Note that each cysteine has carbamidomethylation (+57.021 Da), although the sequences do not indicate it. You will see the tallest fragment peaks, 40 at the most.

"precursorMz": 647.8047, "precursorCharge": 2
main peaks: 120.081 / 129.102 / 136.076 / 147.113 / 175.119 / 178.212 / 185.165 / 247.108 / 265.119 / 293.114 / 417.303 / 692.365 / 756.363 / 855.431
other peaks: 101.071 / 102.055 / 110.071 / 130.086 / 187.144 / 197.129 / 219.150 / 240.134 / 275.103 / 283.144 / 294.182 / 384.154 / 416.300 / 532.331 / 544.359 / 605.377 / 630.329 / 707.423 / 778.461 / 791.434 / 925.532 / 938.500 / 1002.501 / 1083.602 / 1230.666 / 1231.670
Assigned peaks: y(1) +K = 147.113, y(2) +F = 294.182, y(6) = 756.363, y(7) +V = 855.431, y(8) +F = 1002.501, b(2) +EY = 293.114, y(1)-H2O = 129.102, y(1)-NH3 = 130.086, y(6)-CH4SO = 692.365, y(7)-CH4SO = 791.434, y(8)-CH4SO = 938.500, b(2)-H2O = 275.103, a(1) = 102.055, a(2) = 265.119, imm F = 120.081, imm Y = 136.076
Rank 1: EYFVSDM[+15.9949]IFK
Probability correct: 99%
Elemental formula: C61H87N11O18S
Calculated mass: 1293.5951 Da
Intensity explained: 58%
Measured neutral mass: 1293.595 Da
Order not fixed by the main ion series: E1-Y2, S5-I8

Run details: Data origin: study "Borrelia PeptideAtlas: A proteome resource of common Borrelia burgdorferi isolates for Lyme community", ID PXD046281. Organism(s): Borreliella burgdorferi.